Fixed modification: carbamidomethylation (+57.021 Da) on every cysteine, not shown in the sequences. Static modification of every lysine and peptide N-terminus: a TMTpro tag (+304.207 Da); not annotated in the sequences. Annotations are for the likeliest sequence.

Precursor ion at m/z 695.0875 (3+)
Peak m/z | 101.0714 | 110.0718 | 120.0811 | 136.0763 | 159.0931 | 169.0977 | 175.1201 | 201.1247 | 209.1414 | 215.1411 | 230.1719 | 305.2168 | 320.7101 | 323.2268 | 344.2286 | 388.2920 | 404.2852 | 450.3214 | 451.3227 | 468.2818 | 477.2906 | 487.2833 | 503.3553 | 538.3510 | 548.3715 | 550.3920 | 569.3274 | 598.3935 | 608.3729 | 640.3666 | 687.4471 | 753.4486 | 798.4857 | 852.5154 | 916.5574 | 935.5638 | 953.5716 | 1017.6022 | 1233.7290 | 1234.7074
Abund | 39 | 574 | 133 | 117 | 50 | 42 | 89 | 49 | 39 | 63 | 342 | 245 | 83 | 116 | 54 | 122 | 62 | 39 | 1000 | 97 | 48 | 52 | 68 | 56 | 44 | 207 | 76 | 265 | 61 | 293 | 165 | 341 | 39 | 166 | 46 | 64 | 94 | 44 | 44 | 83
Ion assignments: 451.3227: y1 +K, 550.3920: y2 +V, 687.4471: y3 +H, 344.2286: y3^2, 916.5574: y5 +TQ, 1017.6022: y6 +T, 468.2818: b1 +Y, 569.3274: b2 +T, 640.3666: b3 +A, 753.4486: b4 +L, 852.5154: b5 +V, 953.5716: b6 +T, 798.4857: y4-17, 935.5638: b6-18, 201.1247: int VT, 215.1411: int TL, 101.0714: imm. Q, 110.0718: imm. H, 136.0763: imm. Y, 305.2168: intact tag
Rank 1: YTALVTLTTQHVK
Confidence: 99%
Mods: only the fixed ones
Calculated monoisotopic mass: 2082.2334 Da
Matched intensity: 67%
Bonds covered: 11 of 12
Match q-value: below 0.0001
Protein: Microtubule-actin cross-linking factor 1, isoforms 1/2/3/4 (Macf1, Q9QXZ0)
Position in protein: 1392-1404
Organism: Mus musculus
Neutral mass: 2082.241 Da
Residues whose order the peaks leave open: T9-Q10

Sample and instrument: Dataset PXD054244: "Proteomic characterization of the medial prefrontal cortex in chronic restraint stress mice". The sample was prepared from Mus musculus. Conditions of this sample: material: medial prefrontal cortex. Digest: trypsin. Measurements were performed with Orbitrap Fusion Lumos as the instrument.